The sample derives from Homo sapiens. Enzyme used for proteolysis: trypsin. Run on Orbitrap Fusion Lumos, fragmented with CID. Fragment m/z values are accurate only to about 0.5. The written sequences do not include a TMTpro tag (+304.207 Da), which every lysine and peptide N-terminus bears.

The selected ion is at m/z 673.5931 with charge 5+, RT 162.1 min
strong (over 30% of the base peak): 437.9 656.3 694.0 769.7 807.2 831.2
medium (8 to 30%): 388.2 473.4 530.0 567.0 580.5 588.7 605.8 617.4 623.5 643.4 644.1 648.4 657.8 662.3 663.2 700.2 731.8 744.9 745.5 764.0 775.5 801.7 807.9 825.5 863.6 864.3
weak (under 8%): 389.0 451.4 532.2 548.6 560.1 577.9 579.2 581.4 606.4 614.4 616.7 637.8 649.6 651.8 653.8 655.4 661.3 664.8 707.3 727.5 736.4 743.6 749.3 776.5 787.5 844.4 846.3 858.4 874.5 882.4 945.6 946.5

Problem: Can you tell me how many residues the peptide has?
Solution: Residues: 26.

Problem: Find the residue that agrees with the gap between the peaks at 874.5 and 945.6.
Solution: The gap comes to 71.1. The residue that fits is alanine (A), residue mass 71.0.

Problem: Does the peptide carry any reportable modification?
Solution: No.

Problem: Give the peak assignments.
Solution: 567.0 (y8++); 580.5 (y13+++); 656.3 (y15+++ +VQ); 694.0 (y16+++ +I); 731.8 (y17+++ +L); 769.7 (y18+++ +N); 807.2 (y19+++ +I); 831.2 (y20+++ +A); 662.3 (b4); 775.5 (b5 +L); 874.5 (b6 +V); 437.9 (b6++); 945.6 (b7 +A); 623.5 (y9++ or y14+++); 776.5 (b5 iso1); 946.5 (b7 iso1)

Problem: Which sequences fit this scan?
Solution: GADNLVAINLIVQHIQDILNGGPSKR
Est. probability: 99%